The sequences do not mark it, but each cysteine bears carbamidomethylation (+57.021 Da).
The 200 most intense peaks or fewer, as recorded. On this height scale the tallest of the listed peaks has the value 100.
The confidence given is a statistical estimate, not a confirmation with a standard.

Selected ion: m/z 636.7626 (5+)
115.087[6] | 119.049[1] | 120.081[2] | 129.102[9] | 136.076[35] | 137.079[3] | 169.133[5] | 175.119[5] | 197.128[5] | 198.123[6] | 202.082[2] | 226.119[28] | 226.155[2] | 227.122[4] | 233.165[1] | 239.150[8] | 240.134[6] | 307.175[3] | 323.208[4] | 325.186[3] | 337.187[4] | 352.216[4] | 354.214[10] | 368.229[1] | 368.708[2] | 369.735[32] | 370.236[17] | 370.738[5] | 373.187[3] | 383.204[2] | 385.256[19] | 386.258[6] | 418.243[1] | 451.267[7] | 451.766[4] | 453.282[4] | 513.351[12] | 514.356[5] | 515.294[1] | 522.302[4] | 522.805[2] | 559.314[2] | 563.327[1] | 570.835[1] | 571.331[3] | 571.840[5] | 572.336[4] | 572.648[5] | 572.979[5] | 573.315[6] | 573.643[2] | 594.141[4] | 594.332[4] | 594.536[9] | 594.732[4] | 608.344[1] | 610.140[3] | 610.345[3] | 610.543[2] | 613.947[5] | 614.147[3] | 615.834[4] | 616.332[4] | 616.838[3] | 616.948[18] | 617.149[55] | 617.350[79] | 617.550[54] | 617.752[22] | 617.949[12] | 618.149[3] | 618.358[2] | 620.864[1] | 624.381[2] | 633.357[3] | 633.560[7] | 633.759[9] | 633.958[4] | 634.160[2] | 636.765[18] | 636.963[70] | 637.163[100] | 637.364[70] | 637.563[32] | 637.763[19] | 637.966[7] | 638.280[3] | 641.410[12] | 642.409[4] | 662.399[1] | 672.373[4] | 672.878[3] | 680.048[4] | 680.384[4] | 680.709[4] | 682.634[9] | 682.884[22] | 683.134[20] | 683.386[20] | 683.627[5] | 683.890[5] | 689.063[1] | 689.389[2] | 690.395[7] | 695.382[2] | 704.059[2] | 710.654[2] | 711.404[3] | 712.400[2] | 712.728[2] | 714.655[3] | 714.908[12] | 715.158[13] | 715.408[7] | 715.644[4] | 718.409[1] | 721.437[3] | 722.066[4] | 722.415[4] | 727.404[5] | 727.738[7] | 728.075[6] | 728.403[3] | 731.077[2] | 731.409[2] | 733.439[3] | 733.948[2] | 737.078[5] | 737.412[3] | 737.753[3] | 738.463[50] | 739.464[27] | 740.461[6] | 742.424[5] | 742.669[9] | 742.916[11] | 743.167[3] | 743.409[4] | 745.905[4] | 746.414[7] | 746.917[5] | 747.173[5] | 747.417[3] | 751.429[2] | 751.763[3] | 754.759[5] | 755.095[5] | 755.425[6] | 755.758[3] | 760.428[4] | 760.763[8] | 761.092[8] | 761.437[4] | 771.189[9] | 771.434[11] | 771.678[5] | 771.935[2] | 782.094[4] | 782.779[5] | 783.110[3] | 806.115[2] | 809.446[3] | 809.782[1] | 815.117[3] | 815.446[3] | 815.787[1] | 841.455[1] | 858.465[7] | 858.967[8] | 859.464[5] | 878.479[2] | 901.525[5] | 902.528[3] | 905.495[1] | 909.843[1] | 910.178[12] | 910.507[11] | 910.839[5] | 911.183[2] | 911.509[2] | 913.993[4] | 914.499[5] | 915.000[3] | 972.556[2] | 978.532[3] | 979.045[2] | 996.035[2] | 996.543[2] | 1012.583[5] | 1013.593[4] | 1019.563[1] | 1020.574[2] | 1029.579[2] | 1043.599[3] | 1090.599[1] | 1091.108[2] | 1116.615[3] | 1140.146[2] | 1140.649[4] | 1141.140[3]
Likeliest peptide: VPQKPERPPLPPKPQFLNSGAYPQKPLR 99%
Precursor error: -0.0 ppm
Bond coverage: 19 of 27
Protein: SH2 domain-containing protein 4A (SH2D4A, Q9H788)
Location: 279-306
Measured neutral mass: 3178.777 Da
Annotation:
- 120.081: Imm-F
- 136.076: Imm-Y
- 137.079: Imm-Y M+1
- 169.133: a2
- 175.119: y1
- 197.128: b2
- 307.175: b3-H2O
- 323.208: internal PPK
- 325.186: b3
- 354.214: internal PQK
- 368.229: y3-NH3
- 369.735: y6++
- 370.236: y6++ M+1
- 370.738: y6++ M+2
- 373.187: internal PQF
- 383.204: internal PER
- 385.256: y3
- 386.258: y3 M+1
- 418.243: b7++
- 451.267: y7++
- 451.766: y7++ M+1
- 453.282: b4
- 513.351: y4
- 514.356: y4 M+1
- 515.294: b9++
- 563.327: b10-NH3++
- 571.840: b10++
- 572.336: b10++ M+1
- 572.648: y15+++
- 572.979: y15+++ M+1
- 573.315: y15+++ M+2
- 615.834: y11++
- 616.332: y11++ M+1
- 616.838: y11++ M+2
- 616.948: y27^5
- 617.149: y27^5 M+1
- 617.350: y27^5 M+2
- 617.550: y27^5 M+3
- 624.381: y5-NH3
- 633.357: parent-NH3^5
- 633.560: parent-NH3^5 M+1
- 633.759: parent-NH3^5 M+2
- 633.958: parent-NH3^5 M+3
- 636.765: parent^5
- 641.410: y5
- 642.409: y5 M+1
- 672.373: y12++
- 672.878: y12++ M+1
- 680.048: y18+++
- 680.384: y18+++ M+1
- 690.395: internal PERPPL
- 721.437: y6-NH3
- 738.463: y6
- 739.464: y6 M+1
- 740.461: y6 M+2
- 745.905: y13++
- 746.414: y13++ M+1
- 746.917: y13++ M+2
- 747.417: y13++ M+3
- 760.428: b21+++
- 760.763: b21+++ M+1
- 761.092: b21+++ M+2
- 858.465: y15++
- 858.967: y15++ M+1
- 859.464: y15++ M+2
- 901.525: y7
- 902.528: y7 M+1
- 909.843: y24+++
- 913.993: y16-NH3++
- 914.499: y16-NH3++ M+1
- 915.000: y16-NH3++ M+2
- 972.556: y8
- 1019.563: y18++
- 1029.579: b9
- 1116.615: y10
- 1140.146: b21++
- 1140.649: b21++ M+1

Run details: The sample was taken from Homo sapiens. Proteins were cut into peptides with trypsin. MS2 fragmentation method: HCD.